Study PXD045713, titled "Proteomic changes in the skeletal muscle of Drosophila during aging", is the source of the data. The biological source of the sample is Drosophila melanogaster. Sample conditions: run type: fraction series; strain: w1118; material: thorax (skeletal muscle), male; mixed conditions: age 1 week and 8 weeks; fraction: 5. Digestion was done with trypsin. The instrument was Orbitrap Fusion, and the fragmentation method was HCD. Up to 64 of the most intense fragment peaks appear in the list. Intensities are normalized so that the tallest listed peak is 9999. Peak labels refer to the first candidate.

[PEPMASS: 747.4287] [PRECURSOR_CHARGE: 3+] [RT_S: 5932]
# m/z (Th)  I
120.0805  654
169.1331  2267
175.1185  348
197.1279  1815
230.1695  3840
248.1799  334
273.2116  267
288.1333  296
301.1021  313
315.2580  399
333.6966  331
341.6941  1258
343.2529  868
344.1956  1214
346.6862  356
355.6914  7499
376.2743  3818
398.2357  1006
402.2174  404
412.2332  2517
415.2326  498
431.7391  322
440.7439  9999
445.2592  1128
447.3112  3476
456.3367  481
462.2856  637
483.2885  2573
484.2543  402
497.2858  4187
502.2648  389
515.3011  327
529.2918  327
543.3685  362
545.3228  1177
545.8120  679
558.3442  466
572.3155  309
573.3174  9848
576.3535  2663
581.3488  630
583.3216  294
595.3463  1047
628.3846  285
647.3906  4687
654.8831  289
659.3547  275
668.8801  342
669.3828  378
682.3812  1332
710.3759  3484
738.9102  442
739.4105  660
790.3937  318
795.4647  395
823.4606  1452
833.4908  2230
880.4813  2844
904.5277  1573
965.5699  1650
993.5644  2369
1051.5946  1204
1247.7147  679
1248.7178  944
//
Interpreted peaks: 376.27 = y1 +K[+229.1629], 447.31 = y2 +A, 576.35 = y3 +E, 647.39 = y4 +A, 833.49 = y6 +SV, 904.53 = y7 +A, 1051.59 = y8 +F, 1247.71 = y10 +PV, 445.26 = b3 +[+229.1629]-GGT, 573.32 = b4 +Q, 710.38 = b5 +H, 355.69 = b5++, 823.46 = b6 +L, 412.23 = b6++, 880.48 = b7 +G, 440.74 = b7++, 993.56 = b8 +L, 497.29 = b8++, 545.81 = b9++ +P, 595.35 = b10++ +V, 668.88 = b11++ +F, 558.34 = y3-H2O, 346.69 = b5-H2O++, 431.74 = b7-H2O++, 738.91 = b13-H2O++, 545.32 = a4, 682.38 = a5, 795.46 = a6, 965.57 = a8, 169.13 = internal-PV-CO, 197.13 = internal-PV, 344.20 = internal-PVF, 415.23 = internal-PVFA, 502.26 = internal-PVFAS, 120.08 = immonium F, 230.17 = whole tag, 669.38 = b11++ M+1, 739.41 = b13-H2O++ M+1, 1248.72 = y10 M+1
Peptide: [+229.1629]-GGTQHLGLPVFASVAEAK[+229.1629] - 99%
Molecular formula: C96[13C]8H168N24[15N]2O28
Intensity explained: 87%
Protein match: Succinate--CoA ligase [ADP/GDP-forming] subunit alpha, mitochondrial (Scsalpha1, Q94522)
Location: 73-90